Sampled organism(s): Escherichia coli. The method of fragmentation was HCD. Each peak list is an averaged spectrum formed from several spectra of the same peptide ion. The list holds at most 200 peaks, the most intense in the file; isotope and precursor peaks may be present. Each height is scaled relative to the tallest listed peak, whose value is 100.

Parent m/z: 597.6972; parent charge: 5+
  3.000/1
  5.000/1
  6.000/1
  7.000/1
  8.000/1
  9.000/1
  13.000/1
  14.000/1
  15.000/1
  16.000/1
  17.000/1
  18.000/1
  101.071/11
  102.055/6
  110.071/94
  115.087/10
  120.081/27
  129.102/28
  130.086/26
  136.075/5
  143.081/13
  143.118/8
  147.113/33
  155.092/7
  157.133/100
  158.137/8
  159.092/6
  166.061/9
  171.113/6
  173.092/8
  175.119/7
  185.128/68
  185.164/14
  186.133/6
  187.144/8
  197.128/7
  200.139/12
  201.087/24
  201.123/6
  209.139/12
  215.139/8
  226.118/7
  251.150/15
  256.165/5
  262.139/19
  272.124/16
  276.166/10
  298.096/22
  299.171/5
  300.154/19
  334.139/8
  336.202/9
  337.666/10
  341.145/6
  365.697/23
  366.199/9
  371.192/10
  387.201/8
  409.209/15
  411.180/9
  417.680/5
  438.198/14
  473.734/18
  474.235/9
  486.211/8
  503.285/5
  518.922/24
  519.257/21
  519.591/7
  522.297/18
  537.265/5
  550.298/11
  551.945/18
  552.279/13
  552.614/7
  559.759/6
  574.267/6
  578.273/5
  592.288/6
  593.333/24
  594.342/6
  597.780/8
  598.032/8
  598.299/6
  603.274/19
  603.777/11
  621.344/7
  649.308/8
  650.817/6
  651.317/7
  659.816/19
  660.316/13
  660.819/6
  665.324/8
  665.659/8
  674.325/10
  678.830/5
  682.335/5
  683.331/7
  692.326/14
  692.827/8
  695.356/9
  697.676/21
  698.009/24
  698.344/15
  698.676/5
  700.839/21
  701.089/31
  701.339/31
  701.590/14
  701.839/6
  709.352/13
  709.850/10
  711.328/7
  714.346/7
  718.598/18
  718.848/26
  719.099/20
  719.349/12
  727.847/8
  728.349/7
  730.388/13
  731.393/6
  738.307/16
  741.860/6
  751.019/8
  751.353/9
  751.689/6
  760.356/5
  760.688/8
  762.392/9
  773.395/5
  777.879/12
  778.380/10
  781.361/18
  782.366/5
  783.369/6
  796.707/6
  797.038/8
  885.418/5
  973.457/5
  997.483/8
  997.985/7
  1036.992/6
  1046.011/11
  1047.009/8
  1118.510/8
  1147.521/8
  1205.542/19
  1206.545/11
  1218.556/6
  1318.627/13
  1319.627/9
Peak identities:
147.113: y1+ +K
262.139: y2+ +D
409.209: y3+ +F
593.333: y5+ +AL
730.388: y6+ +H
365.697: y6++
473.734: y8++ +TD
1118.510: y10+ +GD
559.759: y10++
1205.542: y11+ +S
603.274: y11++
1318.627: y12+ +I
659.816: y12++
709.352: y13++ +V
777.879: y14++ +H
518.922: y14+++
551.945: y15+++ +V
997.483: y18++ +PQD
665.324: y18+++
1046.011: y19++ +P
697.676: y19+++
751.019: y20+++ +C(cam)
796.707: y21+++ +H
185.128: b2+ +LA
256.165: b3+ +A
129.102: y1-H2O+
130.086: y1-NH3+
650.817: y12-H2O++
700.839: y13-NH3++
157.133: a2+
115.087: int(AA-CO)
143.081: int(AA)
173.092: int(AE-CO)
201.087: int(AE)
201.123: int(IS)
226.118: int(PQ)
251.150: int(LH)
272.124: int(AAE)
298.096: int(HC(cam))
300.154: int(AEV)
336.202: int(VHV)
341.145: int(PQD)
371.192: int(AAEV)
411.180: int(LHC(cam))
438.198: int(PPQD)
537.265: int(PPQDV)
674.325: int(PPQDVH)
101.071: Q immonium
102.055: E immonium
110.071: H immonium
120.081: F immonium
158.137: a2+ isotope
186.133: b2+ isotope
366.199: y6++ isotope
474.235: y8++ isotope
519.257: y14+++ isotope
519.591: y14+++ 2nd isotope
552.279: y15+++ isotope
552.614: y15+++ 2nd isotope
594.342: y5+ isotope
603.777: y11++ isotope
651.317: y12-H2O++ isotope
660.316: y12++ isotope
660.819: y12++ 2nd isotope
665.659: y18+++ isotope
698.009: y19+++ isotope
698.344: y19+++ 2nd isotope
698.676: y19+++ 3rd isotope
701.339: y13-NH3++ isotope
701.839: y13-NH3++ 2nd isotope
709.850: y13++ isotope
731.393: y6+ isotope
751.353: y20+++ isotope
751.689: y20+++ 2nd isotope
778.380: y14++ isotope
797.038: y21+++ isotope
997.985: y18++ isotope
1206.545: y11+ isotope
1319.627: y12+ isotope
What it could be:
1. LAAEVLHC(cam)PPQDVHVISGDTDHALFDK: 0.99
Chemical formula: C131H202N36O42S; Bonds covered: 18 of 26; Species: Escherichia coli